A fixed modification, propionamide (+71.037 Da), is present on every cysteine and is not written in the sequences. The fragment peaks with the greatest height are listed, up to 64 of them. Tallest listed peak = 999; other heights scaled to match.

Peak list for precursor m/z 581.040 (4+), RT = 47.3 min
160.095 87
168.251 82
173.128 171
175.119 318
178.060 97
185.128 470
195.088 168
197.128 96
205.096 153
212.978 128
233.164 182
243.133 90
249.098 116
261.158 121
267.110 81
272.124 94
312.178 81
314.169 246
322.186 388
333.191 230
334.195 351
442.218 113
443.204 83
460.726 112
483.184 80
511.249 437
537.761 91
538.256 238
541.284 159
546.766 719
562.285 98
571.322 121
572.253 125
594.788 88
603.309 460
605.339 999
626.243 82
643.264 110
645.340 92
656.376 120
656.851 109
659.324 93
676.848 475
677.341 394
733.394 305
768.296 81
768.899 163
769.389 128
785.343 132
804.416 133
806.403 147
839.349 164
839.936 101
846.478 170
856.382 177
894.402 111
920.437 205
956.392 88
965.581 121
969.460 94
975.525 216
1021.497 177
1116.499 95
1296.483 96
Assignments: {"175.119": "y1+", "442.218": "y3+", "541.284": "y4+", "806.403": "y7+", "920.437": "y8+", "460.726": "y8++", "1021.497": "y9+", "511.249": "y9++", "546.766": "y10++", "603.309": "y11++", "676.848": "y12++", "733.394": "y13++", "768.899": "y14++", "804.416": "y15++", "839.936": "y16++", "272.124": "b3+", "643.264": "b7+", "785.343": "b9+", "856.382": "b10+", "969.460": "b11+", "537.761": "y10-H2O++", "538.256": "y10-NH3++", "594.788": "y11-NH3++", "626.243": "b7-NH3+", "839.349": "b10-NH3+", "185.128": "internal-AL", "233.164": "internal-LF-CO", "261.158": "internal-LF"}
Candidate sequences:
- AAEAGNEAAALFLATNGAHVNH(ox)R (low, 55%)

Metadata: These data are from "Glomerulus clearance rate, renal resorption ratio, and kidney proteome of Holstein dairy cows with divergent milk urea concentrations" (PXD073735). The specimen is from Bos taurus. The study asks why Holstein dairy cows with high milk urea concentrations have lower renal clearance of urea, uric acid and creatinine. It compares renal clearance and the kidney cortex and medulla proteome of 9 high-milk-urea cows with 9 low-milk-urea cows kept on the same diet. Recorded for this sample: strain: German Holstein; material: kidney cortex and medulla; medium: total mixed ration, 15% crude protein. Digested with trypsin. Tandem mass spectra were obtained on Q Exactive HF.